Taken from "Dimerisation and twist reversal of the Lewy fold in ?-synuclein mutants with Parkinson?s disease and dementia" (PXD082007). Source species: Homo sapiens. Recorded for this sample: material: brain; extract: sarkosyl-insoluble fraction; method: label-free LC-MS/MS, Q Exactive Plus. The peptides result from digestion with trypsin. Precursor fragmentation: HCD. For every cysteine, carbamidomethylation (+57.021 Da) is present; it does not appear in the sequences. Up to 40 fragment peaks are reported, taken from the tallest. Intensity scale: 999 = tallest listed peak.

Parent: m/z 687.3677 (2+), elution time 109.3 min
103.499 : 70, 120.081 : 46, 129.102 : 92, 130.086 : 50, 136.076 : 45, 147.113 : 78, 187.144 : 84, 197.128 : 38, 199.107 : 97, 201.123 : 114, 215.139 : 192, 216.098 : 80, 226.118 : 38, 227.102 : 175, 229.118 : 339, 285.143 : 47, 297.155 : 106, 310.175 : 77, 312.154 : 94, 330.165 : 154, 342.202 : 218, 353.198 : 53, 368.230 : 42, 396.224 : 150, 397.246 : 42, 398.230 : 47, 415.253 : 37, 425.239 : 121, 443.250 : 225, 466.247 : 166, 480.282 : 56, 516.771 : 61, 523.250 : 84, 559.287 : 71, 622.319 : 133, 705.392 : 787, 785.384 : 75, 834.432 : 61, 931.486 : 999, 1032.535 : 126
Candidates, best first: {"LDLTPEPGAAVYK": "99%"}
Modifications: none
Elemental formula: C63H100N14O20
Calculated monoisotopic mass: 1372.7238 Da
Error: -2.2 ppm
Matched intensity: 92%
Bond coverage: 8 of 12
Specificity: one end was not made by the enzyme
Marked peaks: 129.102 y1-H2O | 130.086 y1-NH3 | 136.076 imm Y | 147.113 y1 | 187.144 int. LT-CO | 197.128 int. LT-H2O | 199.107 int. TP | 201.123 a2 | 215.139 int. LT | 226.118 int. PGA | 227.102 int. PE | 229.118 b2 | 297.155 int. PGAA | 310.175 y2 | 312.154 int. DLT-H2O | 330.165 int. DLT | 342.202 b3 | 353.198 y7(2+) | 396.224 int. PGAAV | 415.253 a4 | 425.239 b4-H2O | 443.250 b4 | 466.247 y9(2+) | 480.282 y4 | 516.771 y10(2+) | 523.250 int. PEPGAA | 559.287 int. PGAAVY | 622.319 y12-NH3(2+) | 705.392 y7 | 834.432 y8 | 931.486 y9 | 1032.535 y10